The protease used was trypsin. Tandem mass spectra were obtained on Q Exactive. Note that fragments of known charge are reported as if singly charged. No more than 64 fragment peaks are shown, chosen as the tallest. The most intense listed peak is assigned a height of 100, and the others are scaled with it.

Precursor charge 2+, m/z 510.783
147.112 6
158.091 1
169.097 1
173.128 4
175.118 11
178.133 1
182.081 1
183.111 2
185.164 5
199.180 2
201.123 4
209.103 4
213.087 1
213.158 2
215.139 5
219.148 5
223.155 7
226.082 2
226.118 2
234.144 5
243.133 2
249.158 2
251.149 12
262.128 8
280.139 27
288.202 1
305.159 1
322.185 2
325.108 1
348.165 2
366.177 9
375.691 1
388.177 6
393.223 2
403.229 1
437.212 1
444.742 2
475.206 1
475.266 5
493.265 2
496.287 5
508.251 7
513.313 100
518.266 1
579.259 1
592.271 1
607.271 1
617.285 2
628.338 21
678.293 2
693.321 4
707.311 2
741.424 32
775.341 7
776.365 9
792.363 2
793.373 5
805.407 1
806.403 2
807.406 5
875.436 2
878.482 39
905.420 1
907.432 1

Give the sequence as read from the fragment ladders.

In neutral form, the 2+ precursor at m/z 510.783 has a mass of 1019.551 Da.

Beginning at water plus a proton (19.018), read the y ions from the C-terminus:
y1 175.118: +156.100 = R
y2 288.202: +113.084 = L/I
y4 513.313: +225.111 = a gap (could be P + Q, in either order)
y5 628.338: +115.025 = D
y6 741.424: +113.086 = L/I
y7 878.482: +137.058 = H
Delta mass, final y ion to intact peptide (MH+): 142.08 = tentatively A + A

The b series goes from the N-terminus, and its starting value is a proton (1.007):
b? 280.139: +279.132 = a gap, left open
b? 393.223: +113.084 = L/I
b? 508.251: +115.028 = D

These singly charged ions give only part of the sequence: <142.08>HLD<225.111>LR. Any L could be I.

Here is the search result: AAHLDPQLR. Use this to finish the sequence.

142.08 = AA (calculated 142.074)
225.111 = PQ (calculated 225.111)
Peptide mass: 1019.551 Da (calculated).

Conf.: 99%
Interpreted peaks: 513.313 y4; 878.482 y7; 741.424 y6; 280.139 b3; 628.338 y5; 251.149 int. HL; 175.118 y1; 366.177 int. HLD; 262.128 b3-H2O; 508.251 b5; 223.155 int. HL-CO; 496.287 y4-NH3; 475.266 y8(2+); 209.103 int. AH; 226.118 int. PQ; 393.223 b4; 322.185 int. AHL; 158.091 y1-NH3; 437.212 int. AHLD; 288.202 y2; 213.087 int. DP